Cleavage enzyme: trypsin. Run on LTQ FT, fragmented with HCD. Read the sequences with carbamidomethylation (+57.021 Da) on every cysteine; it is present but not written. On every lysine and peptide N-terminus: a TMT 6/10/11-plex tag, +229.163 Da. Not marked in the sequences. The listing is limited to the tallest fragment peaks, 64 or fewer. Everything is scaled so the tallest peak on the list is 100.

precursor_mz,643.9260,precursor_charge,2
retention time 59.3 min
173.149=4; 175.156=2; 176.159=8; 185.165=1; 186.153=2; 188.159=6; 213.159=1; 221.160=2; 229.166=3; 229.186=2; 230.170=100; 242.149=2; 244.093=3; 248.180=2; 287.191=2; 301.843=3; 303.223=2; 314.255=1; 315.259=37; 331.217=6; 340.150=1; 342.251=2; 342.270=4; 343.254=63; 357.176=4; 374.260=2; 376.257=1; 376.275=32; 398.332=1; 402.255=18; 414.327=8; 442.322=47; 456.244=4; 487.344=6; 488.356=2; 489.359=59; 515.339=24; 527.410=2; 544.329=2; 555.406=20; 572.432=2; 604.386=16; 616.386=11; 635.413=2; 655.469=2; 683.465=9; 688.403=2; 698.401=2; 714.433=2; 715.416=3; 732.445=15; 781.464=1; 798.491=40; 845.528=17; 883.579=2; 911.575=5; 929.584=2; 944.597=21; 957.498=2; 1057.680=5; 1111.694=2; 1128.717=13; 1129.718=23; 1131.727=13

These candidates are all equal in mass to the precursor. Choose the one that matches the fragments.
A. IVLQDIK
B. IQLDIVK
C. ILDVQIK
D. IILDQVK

A, i.e. IVLQDIK. Matches (b and y ions) = 12 for A, 4 for B, 6 for C and 4 for D.

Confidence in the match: 0.98
Marked peaks:
y1 376.28
y2 489.36
y3 604.39
y4 732.45
y5 845.53
y6 944.60
b1 343.25
b2 442.32
b3 555.41
b4 683.47
b5 798.49
b6 911.58
y4-H2O 714.43
y4-NH3 715.42
b5-NH3 781.46
a1 315.26
a2 414.33
a3 527.41
a4 655.47
a6 883.58
precursor-NH3++ 635.41
internal VL-CO 185.17
internal VL 213.16
internal LQ 242.15
internal QD 244.09
internal LQD 357.18
internal VLQD 456.24
cleaved tag 230.17